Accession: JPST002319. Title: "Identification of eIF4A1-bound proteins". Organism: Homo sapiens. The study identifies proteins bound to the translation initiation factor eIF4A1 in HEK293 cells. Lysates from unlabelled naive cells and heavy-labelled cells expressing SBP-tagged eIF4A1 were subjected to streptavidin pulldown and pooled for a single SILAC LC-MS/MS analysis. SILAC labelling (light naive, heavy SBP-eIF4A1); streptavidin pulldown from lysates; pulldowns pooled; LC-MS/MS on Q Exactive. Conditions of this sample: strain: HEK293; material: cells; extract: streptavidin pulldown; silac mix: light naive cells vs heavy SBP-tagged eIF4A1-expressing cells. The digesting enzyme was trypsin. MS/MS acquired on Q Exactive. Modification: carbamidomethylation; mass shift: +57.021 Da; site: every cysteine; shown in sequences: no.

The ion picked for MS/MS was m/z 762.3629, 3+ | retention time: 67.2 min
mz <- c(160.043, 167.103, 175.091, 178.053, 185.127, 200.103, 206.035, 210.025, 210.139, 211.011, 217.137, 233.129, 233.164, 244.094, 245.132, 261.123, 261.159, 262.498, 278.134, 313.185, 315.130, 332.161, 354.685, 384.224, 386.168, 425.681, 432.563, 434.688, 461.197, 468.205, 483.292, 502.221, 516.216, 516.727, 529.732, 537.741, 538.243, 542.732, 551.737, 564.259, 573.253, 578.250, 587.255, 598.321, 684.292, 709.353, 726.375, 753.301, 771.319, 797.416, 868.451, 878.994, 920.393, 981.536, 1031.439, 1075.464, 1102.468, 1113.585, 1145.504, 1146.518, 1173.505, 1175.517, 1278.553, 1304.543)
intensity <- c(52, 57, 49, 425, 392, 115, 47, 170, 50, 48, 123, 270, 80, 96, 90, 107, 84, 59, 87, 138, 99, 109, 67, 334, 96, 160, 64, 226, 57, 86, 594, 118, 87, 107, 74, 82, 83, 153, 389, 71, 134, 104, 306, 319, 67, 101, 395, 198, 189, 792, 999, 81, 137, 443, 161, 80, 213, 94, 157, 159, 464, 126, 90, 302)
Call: ADR(+10.01)DESSPYAAMLAAQDVAQR(+10.01) (99%)
Mods: a heavy SILAC label on R3 and a heavy SILAC label on R21
Chemical formula: C81[13C]12H149N21[15N]8O35S
Calculated mass: 2284.0657 Da
Share of listed intensity explained: 76%
Backbone bonds with an ion: 16 of 20
Protein: Small ribosomal subunit protein uS11 (RPS14, P62263)
Position in protein: 64-84
Taxon: Homo sapiens
Order not fixed by the main ion series: A1-D4, E5-S6
Peaks accounted for: 185.13 [y1], 200.10 [internal AQ], 217.14 [internal ML-CO], 233.13 [internal PY-CO], 244.09 [internal QD], 245.13 [internal ML], 261.12 [internal PY], 313.19 [y2], 315.13 [internal AQD], 332.16 [internal PYA], 354.69 [y6-H2O^2], 384.22 [y3], 386.17 [internal AAQD], 425.68 [b8-H2O^2], 434.69 [b8^2], 468.21 [b4], 483.29 [y4], 516.22 [b9^2], 542.73 [b10-H2O^2], 551.74 [b10^2], 578.25 [b11-H2O^2], 587.26 [b11^2], 598.32 [y5], 684.29 [b6], 709.35 [y13^2], 726.38 [y6], 753.30 [b7-H2O], 771.32 [b7], 797.42 [y7], 868.45 [y8], 981.54 [y9], 1031.44 [b9], 1102.47 [b10], 1145.50 [a11], 1173.51 [b11], 1304.54 [b12]